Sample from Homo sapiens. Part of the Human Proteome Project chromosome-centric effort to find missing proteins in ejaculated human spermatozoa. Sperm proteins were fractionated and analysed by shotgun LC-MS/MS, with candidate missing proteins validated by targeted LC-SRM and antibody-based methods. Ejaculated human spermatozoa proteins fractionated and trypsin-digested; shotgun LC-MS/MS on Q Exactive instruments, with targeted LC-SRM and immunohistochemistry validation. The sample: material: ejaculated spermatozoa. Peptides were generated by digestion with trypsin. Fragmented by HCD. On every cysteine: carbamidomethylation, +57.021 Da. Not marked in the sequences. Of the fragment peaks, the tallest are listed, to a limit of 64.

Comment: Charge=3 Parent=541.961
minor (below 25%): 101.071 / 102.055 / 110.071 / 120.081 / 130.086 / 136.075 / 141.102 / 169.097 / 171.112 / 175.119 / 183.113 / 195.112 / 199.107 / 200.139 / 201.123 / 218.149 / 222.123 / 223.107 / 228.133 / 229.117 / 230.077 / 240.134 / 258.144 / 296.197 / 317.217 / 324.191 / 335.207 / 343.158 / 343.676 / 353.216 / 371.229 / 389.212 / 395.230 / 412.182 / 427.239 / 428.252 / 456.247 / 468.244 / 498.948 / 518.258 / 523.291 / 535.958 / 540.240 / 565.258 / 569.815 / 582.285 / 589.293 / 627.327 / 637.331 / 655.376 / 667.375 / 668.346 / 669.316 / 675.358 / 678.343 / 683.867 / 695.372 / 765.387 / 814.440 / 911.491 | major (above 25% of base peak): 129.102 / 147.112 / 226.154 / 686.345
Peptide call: EKLDNLPKPAENQK
Confidence in the match: confident
Explained intensity: 78%; Organism: Homo sapiens; Observed mass: 1622.861 Da; Stretches of unproven order: N5-L6
What each peak is: 147.112: y1; 389.212: y3; 195.112: y3^2; 518.258: y4; 589.293: y5; 686.345: y6; 343.676: y6^2; 814.440: y7; 911.491: y8; 456.247: y8^2; 569.815: y10^2; 627.327: y11^2; 683.867: y12^2; 498.948: y13^3; 258.144: b2; 371.229: b3; 675.358: b12^2; 129.102: y1-H2O; 130.086: y1-NH3; 669.316: y6-NH3; 240.134: b2-H2O; 353.216: b3-H2O; 468.244: b4-H2O; 582.285: b5-H2O; 695.372: b6-H2O; 102.055: a1; 535.958: precursor-H2O^3; 141.102: internal PA-CO; 169.097: internal PA; 200.139: internal NL-CO; 201.123: internal LD-CO; 226.154: internal PK; 228.133: internal NL; 229.117: internal LD; 230.077: internal DN; 343.158: internal LDN; 412.182: internal PAEN; 540.240: internal PAENQ; 637.331: internal PKPAEN; 101.071: imm. Q